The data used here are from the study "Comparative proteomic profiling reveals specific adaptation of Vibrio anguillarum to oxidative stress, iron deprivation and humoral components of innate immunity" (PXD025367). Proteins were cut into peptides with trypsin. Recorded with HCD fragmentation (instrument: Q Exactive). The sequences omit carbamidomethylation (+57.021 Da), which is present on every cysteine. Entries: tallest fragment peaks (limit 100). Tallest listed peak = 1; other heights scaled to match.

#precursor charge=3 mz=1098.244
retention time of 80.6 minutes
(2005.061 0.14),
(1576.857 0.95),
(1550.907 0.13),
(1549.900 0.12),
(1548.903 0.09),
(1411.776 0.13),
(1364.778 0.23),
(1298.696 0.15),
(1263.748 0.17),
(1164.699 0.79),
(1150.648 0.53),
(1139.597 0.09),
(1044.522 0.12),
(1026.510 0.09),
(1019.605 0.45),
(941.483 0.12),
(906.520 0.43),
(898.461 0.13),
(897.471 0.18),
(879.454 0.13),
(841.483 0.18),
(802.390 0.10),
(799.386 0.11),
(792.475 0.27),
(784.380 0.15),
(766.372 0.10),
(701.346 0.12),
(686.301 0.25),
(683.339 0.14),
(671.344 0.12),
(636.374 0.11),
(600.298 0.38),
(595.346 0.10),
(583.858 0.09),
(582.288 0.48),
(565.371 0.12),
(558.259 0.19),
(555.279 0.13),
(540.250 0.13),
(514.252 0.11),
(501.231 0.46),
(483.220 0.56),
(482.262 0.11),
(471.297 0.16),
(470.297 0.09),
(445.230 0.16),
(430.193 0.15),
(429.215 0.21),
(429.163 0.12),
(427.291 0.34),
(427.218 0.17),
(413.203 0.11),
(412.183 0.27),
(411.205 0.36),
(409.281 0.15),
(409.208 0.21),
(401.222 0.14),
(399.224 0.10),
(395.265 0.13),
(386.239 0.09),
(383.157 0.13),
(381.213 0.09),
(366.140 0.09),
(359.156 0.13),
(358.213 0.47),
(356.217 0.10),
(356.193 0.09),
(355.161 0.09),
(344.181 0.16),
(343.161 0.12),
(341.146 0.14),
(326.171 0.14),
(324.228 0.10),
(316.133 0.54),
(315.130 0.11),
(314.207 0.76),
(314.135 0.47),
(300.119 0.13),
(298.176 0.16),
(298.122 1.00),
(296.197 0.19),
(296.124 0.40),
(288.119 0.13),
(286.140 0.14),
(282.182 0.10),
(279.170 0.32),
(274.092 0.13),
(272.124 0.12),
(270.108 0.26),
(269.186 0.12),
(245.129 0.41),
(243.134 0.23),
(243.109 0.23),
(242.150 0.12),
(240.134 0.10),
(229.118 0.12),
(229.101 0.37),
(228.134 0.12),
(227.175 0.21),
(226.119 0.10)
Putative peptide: GTEAAAVTTIEIMPMSLPDTIMLNRPFLLF [0.99]
Modifications: none
Molecular formula: C149H242N34O43S3
Monoisotopic mass: 3291.6957 Da
Precursor neutral mass: 3291.710 Da
Residues the ladder does not order: G1-E3, I10-E11, I12-M13, P14-L17, P18-D19, T20-I21, P26-L28, L29-F30
Fragment matches: 242.150 is int. AAV; 270.108 is b3-H2O+; 272.124 is int. EAA; 279.170 is y2+; 288.119 is b3+; 296.124 is int. PDT-H2O; 298.122 is int. PMS-H2O; 298.176 is int. SLP; 314.135 is int. PDT; 316.133 is int. PMS; 326.171 is int. LPD; 341.146 is b4-H2O+; 343.161 is int. EAAA; 344.181 is int. TIE; 356.217 is int. IEI; 358.213 is int. PFL; 359.156 is b4+; 412.183 is b5-H2O+; 413.203 is int. SLPD; 427.218 is int. LPDT; 429.215 is int. PMSL; 430.193 is b5+; 445.230 is int. TTIE; 471.297 is int. PFLL; 483.220 is b6-H2O+; 501.231 is b6+; 558.259 is int. PDTIM; 582.288 is b7-H2O+; 600.298 is b7+; 636.374 is y5+; 671.344 is int. PDTIML; 683.339 is b8-H2O+; 701.346 is b8+; 784.380 is b9-H2O+; 792.475 is y6+; 802.390 is b9+; 897.471 is b10-H2O+; 906.520 is y7+; 1019.605 is y8+; 1026.510 is b11-H2O+; 1044.522 is b11+; 1139.597 is b12-H2O+; 1150.648 is y9+; 1364.778 is y11+; 1576.857 is y13+; 2005.061 is y17+